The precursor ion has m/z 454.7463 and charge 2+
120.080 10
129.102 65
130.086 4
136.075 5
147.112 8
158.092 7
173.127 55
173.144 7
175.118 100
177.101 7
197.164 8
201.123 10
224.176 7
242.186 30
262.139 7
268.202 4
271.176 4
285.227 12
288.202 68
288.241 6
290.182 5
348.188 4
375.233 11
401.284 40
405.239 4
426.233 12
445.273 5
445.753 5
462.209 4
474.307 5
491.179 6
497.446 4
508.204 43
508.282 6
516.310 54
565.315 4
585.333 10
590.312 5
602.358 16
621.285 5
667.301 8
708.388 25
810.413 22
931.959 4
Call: KLC(triox)DLLR [good, 90%]
PTMs: trioxidation on C3
Chemical formula: C37H69N11O13S
Mass error: -1.8 ppm
Share of listed intensity explained: 51%
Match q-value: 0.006
From protein: Eukaryotic translation initiation factor 3 subunit A (egl-45, P34339)
Neutral mass: 907.478 Da
Residues whose order the peaks leave open: K1-L2
Fragment assignments: 175.118 y1 | 288.202 y2 | 516.310 y4 | 508.204 b4 | 401.284 y3 | 242.186 b2 | 667.301 y5 | 158.092 y1-17 | 224.176 b2-18 | 491.179 b4-17 | 621.285 b5 | 271.176 y2-17

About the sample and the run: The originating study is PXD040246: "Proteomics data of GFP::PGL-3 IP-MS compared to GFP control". Sample organism: Caenorhabditis elegans. The sample: material: embryos; treatment: heat stress (26 °C); extract: GFP-Trap immunoprecipitation. Proteins were cut into peptides with trypsin. The spectra come from Orbitrap Exploris 480, and fragmentation was by HCD.